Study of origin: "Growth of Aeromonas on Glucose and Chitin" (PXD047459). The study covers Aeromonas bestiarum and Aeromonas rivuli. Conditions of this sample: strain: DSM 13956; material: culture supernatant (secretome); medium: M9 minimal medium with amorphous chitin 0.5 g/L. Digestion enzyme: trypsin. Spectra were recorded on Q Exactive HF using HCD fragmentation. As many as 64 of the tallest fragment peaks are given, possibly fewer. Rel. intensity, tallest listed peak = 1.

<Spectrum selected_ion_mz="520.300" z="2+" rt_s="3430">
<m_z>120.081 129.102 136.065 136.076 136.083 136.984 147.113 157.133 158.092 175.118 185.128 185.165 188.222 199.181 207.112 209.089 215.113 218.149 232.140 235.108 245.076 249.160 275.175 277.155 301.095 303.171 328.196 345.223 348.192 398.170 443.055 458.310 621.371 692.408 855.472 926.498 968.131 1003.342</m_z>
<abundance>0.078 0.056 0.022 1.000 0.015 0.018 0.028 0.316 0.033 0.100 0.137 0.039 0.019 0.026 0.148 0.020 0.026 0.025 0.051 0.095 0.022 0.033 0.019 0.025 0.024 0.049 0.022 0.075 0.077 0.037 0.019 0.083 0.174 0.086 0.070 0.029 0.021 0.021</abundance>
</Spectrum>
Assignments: 175.118 = y1; 232.140 = y2; 345.223 = y3; 458.310 = y4; 621.371 = y5; 692.408 = y6; 855.472 = y7; 185.128 = b2; 348.192 = b3; 158.092 = y1-NH3; 215.113 = y2-NH3; 328.196 = y3-NH3; 157.133 = a2; 207.112 = int AY-CO; 235.108 = int AY; 249.160 = int YL-CO; 277.155 = int YL; 398.170 = int YAY; 136.076 = imm(Y)
Candidate: LAYAYLLGR 99%
Modifications: none; Chemical formula: C50H78N12O12; Theoretical neutral mass: 1038.5862 Da; Matched intensity: 82%; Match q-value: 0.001; Observed mass: 1038.585 Da; Order not fixed by the main ion series: L1-A2